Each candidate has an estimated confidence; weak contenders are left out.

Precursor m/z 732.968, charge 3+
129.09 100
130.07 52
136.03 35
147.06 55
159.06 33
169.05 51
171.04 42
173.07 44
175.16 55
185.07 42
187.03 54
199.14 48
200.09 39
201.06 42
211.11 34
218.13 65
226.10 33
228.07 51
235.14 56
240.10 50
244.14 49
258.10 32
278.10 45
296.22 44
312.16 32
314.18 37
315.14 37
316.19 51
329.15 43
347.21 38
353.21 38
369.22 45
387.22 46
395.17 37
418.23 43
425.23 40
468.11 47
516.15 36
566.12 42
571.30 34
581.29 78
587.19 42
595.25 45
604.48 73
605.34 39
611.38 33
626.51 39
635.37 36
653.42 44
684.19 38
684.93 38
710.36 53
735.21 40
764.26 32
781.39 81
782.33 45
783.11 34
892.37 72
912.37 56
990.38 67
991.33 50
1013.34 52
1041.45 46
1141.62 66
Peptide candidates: {"SISHPES(+79.97)GDPPTMAEGEGYR": "85%", "SIS(+79.97)HPESGDPPTMAEGEGYR": "10%"}
These differ only in where the modification sits.
Mods: phosphorylation on S7
Elemental formula: C88H134N25O37PS
Calculated monoisotopic mass: 2195.8831 Da
Protein: Acyl-coenzyme A thioesterase 11 (Acot11, Q8VHQ9)
Species: Mus musculus
Interpreted peaks for the first candidate: Imm-Y 136.03, a2 173.07, y1 175.16, b2 201.06, y3 395.17, b4 425.23, y5 581.29, y11(2+) 604.48, y6 710.36, y7 781.39, y7 iso1 782.33, b9-H3PO4 892.37, y8 912.37, b9 990.38, b9 iso1 991.33, y9 1013.34

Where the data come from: Organism(s): Mus musculus. Which instrument? Orbitrap Fusion Lumos. Expect fragment mass errors of up to 0.5 m/z.